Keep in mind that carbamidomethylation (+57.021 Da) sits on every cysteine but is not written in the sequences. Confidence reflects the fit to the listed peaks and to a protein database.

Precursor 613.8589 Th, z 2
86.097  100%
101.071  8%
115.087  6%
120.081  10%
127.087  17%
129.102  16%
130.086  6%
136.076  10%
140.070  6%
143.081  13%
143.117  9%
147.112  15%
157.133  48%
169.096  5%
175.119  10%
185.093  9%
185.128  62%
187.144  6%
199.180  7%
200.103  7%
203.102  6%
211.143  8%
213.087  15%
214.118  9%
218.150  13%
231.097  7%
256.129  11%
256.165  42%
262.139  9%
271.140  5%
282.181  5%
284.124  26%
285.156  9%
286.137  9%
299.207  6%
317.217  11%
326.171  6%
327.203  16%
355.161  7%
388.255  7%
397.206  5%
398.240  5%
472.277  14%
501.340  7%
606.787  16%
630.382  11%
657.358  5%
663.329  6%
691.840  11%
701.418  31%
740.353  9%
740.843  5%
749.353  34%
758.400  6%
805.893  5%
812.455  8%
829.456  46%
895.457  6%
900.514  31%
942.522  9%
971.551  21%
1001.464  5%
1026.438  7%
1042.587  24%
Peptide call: ALAAAQAELAVAK
Probability correct: 0.99
Modifications: none | Elemental formula: C54H95N15O17 | Calculated mass: 1225.7030 Da | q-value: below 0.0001
Fragment ions: immonium L/I 86.10, b2 185.13, a2 157.13, b3 256.17, y9 900.51, y7 701.42, y11 1042.59, y10 971.55, y1-18 129.10, b4 327.20, y1 147.11, y2 218.15, int. AA 143.08, y6 630.38, y3 317.22, int. AAA 214.12, immonium Q 101.07, y8-17 812.46, y4 388.26, int. AQ 200.10, y5 501.34, int. AA-28 115.09, y1-17 130.09, y3-18 299.21, b5 398.24, int. AAQ 271.14

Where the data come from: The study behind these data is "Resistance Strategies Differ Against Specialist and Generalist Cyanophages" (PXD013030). Sample details: organism: Synechococcus; treatment: cyanophage infection. Proteolytic enzyme: trypsin. The fragmentation method was HCD, and the measurements were made on Q Exactive.